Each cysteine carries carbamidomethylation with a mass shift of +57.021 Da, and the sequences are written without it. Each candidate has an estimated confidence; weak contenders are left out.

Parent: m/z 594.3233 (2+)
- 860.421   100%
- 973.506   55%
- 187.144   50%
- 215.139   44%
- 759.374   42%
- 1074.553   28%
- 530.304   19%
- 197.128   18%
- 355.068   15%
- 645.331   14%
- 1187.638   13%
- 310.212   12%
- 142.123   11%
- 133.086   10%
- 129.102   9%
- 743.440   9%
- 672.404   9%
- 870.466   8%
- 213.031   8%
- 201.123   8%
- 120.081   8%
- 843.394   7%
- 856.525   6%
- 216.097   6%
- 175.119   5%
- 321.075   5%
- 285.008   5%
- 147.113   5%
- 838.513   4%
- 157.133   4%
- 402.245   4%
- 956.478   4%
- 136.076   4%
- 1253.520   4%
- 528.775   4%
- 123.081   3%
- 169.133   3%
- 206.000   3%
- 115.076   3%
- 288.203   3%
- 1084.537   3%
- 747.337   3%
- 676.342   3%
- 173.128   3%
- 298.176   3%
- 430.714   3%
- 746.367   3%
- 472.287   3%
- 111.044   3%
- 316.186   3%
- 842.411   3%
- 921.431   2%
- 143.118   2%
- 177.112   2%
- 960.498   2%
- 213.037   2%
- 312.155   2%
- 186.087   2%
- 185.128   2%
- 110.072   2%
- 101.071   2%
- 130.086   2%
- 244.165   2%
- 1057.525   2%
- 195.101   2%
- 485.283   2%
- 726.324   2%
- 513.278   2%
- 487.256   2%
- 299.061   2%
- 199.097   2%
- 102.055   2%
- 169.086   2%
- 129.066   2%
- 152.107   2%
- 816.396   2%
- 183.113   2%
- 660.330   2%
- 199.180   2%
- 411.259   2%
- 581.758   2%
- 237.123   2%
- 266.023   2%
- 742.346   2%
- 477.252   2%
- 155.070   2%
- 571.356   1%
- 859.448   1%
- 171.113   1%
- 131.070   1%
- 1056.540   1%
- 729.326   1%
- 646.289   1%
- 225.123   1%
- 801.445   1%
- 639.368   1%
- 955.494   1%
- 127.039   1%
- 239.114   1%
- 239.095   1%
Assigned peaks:
288.203,y2 +RL
402.245,y3 +N
530.304,y4 +Q
645.331,y5 +D
759.374,y6 +N
860.421,y7 +T
430.714,y7^2
973.506,y8 +I
487.256,y8^2
1074.553,y9 +T
215.139,b2 +IT
1056.540,b9
528.775,b9^2
513.278,y4-NH3
742.346,y6-NH3
842.411,y7-H2O
843.394,y7-NH3
955.494,y8-H2O
956.478,y8-NH3
1057.525,y9-NH3
197.128,b2-H2O
310.212,b3-H2O
411.259,b4-H2O
187.144,a2
1187.638,prec
216.097,internal-TN
298.176,internal-TIT-H2O
316.186,internal-TIT
101.071,imm(Q)
Sequence: ITITNDQNRL
Confidence: 99%
Mods: none; Monoisotopic mass: 1186.6306 Da; Precursor mass error: +1.2 ppm; Intensity explained: 65%; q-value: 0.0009; Protein: Endoplasmic reticulum chaperone BiP (HSPA5, P11021); Residues: 524-533; Precursor neutral mass: 1186.632 Da; Peptide ends: one end was not made by the enzyme

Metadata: Organism: Homo sapiens. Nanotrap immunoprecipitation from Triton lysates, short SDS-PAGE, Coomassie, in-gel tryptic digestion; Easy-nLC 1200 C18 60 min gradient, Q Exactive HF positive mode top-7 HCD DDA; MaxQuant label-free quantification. Sample details: strain: U2OS; material: cell lysate pull-down (bound fraction); extract: nanotrap immunoprecipitation. The digest was prepared with trypsin. Spectra from Q Exactive HF. Note that fragments of known charge are reported as if singly charged.